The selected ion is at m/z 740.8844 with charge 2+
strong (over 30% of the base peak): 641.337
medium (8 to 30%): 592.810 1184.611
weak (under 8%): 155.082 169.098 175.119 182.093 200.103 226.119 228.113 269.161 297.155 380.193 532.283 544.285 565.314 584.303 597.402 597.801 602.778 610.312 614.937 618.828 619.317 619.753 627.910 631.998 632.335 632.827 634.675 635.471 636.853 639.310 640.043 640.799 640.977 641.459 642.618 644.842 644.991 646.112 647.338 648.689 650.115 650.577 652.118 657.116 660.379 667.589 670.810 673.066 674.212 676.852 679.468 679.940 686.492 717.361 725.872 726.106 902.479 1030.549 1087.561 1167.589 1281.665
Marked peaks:
175.119  y1 +R
532.283  y5
717.361  y7 +GQ
902.479  y8 +K(+57.02)
1087.561  y10 +GQ
544.285  y10 2+
1184.611  y11 +P
592.810  y11 2+
1281.665  y12 +P
641.337  y12 2+
676.852  y13 2+ +A
200.103  b3 +GAA
297.155  b4 +P
1167.589  y11-NH3
584.303  y11-NH3 2+
632.335  y12-H2O 2+
632.827  y12-NH3 2+
182.093  b3-H2O
269.161  a4
155.082  internal PG
169.098  internal AP
380.193  internal PPGQ
Candidate: GAAPPGQK(+57.02)GQANATR [75%]
Neutral mass: 1479.754 Da

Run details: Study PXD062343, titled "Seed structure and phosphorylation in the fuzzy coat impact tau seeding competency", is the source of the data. The sample was obtained from Homo sapiens. Experimental condition: treatment: GSK3 beta + SAPK4 (MAPK13) + CK1 delta kinases. Protein digestion was performed with trypsin. Instrument: Orbitrap Exploris 480 (fragmentation by HCD).